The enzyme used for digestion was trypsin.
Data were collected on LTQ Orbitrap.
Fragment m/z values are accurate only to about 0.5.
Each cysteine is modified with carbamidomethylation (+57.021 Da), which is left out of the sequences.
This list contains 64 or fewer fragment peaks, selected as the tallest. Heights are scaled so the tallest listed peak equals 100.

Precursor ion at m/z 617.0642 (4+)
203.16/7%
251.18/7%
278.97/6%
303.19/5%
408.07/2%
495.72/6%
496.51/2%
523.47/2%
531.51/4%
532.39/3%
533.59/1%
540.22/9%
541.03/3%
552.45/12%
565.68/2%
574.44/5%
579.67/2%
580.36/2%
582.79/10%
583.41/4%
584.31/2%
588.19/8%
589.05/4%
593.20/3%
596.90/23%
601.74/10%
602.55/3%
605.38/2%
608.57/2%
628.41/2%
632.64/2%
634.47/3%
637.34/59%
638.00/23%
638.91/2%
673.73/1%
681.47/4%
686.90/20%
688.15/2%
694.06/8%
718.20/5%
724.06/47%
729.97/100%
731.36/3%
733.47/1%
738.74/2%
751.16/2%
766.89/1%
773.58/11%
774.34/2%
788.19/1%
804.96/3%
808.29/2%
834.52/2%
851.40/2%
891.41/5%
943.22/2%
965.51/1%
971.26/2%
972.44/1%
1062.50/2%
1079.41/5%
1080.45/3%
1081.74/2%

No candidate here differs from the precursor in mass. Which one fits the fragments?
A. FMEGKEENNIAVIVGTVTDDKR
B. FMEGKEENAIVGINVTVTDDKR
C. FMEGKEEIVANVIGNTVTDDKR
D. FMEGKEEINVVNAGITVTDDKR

Choose A, FMEGKEENNIAVIVGTVTDDKR.

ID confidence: very strong
Matched peaks:
729.97,y20^3+
637.34,y12^2+
724.06,y20-H2O^3+ or y20-NH3^3+
596.90,b10^2+
686.90,y19^3+
552.45,y10^2+
773.58,y21^3+
601.74,y11^2+
540.22,b9^2+
694.06,y13^2+
251.18,a2
278.97,b2
1079.41,b9
303.19,y2
891.41,y8
1080.45,b9 M+1
593.20,b5
634.47,y5
751.16,y14^2+